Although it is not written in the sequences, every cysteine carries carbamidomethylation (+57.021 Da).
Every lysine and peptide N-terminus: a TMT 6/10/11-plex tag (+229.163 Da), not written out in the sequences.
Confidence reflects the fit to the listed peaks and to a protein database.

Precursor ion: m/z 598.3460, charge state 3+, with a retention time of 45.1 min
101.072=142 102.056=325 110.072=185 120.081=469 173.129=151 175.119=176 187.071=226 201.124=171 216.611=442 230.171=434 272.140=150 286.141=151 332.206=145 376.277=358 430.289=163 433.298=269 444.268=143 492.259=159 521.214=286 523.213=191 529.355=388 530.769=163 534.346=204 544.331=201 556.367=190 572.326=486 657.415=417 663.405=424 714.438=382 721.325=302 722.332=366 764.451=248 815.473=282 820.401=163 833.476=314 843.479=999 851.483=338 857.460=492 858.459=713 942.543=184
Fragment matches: 101.072 = imm Q | 102.056 = imm E | 120.081 = imm F | 187.071 = internal GE | 230.171 = whole tag | 286.141 = internal GEV | 332.206 = y4++ | 376.277 = y1 | 430.289 = b2 | 433.298 = y2 | 529.355 = b3 | 657.415 = b4 | 663.405 = y4 | 714.438 = b5 | 764.451 = y5 | 833.476 = y6-H2O | 843.479 = b6 | 851.483 = y6 | 942.543 = b7
Peptide: LSVQGEVSTFT[Dehydrated]GK 35%; LSVQGEVST[Dehydrated]FTGK 20%
Measured neutral mass: 1792.016 Da

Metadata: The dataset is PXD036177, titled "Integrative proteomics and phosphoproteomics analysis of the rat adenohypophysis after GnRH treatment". Source organism: Rattus norvegicus. Sample details: material: adenohypophysis; multiplexed conditions: negative control and GnRH (gonadorelin) treated. Proteolytic enzyme: trypsin. Instrument = Q Exactive HF; fragmentation = HCD.